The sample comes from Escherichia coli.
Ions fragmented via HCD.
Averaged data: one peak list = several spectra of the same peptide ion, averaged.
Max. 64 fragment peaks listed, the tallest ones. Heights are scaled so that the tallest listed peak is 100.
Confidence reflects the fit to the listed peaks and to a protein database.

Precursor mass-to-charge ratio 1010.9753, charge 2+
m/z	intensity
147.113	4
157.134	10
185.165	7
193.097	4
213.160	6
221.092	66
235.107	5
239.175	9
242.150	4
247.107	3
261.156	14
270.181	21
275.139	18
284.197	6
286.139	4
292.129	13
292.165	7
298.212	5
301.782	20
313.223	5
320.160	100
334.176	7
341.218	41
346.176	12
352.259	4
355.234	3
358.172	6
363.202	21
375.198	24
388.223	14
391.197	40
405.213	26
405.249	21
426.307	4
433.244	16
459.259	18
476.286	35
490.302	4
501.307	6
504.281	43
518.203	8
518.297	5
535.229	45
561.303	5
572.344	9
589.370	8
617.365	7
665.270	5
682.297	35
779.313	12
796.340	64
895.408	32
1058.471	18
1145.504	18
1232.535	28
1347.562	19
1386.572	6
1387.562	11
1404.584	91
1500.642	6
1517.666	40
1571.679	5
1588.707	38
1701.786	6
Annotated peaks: [(147.113, "y1+"), (185.165, "int. VI-CO"), (193.097, "a2+"), (213.160, "int. VI"), (221.092, "b2+"), (242.150, "int. ALG"), (261.156, "y3+"), (270.181, "int. GVI"), (284.197, "int. VIA"), (286.139, "int. LGD"), (292.165, "a3+"), (298.212, "int. IAL"), (320.160, "b3+"), (341.218, "int. GVIA"), (355.234, "int. IALG"), (358.172, "y4-NH3+"), (375.198, "y4+"), (405.249, "a4+"), (433.244, "b4+"), (476.286, "a5+"), (504.281, "b5+"), (518.203, "y5-NH3+"), (535.229, "y5+"), (589.370, "a6+"), (617.365, "b6+"), (665.270, "y6-NH3+"), (682.297, "y6+"), (779.313, "y7-NH3+"), (796.340, "y7+"), (895.408, "y8+"), (1058.471, "y9+"), (1145.504, "y10+"), (1232.535, "y11+"), (1347.562, "y12+"), (1386.572, "y13-H2O+"), (1387.562, "y13-NH3+"), (1404.584, "y13+"), (1500.642, "y14-NH3+"), (1517.666, "y14+"), (1571.679, "y15-NH3+"), (1588.707, "y15+"), (1701.786, "y16+")]
Ranked matches: {"YGVIALGDSSYVNFC[+57.0215]NGGK": "confident"}
Elemental formula: C89H133N23O29S | Calculated monoisotopic mass: 2019.9360 Da | Matched intensity: 78% | Protein: Flavodoxin YqcA (yqcA, P65367) | Protein positions: 87-105 | Taxon: Escherichia coli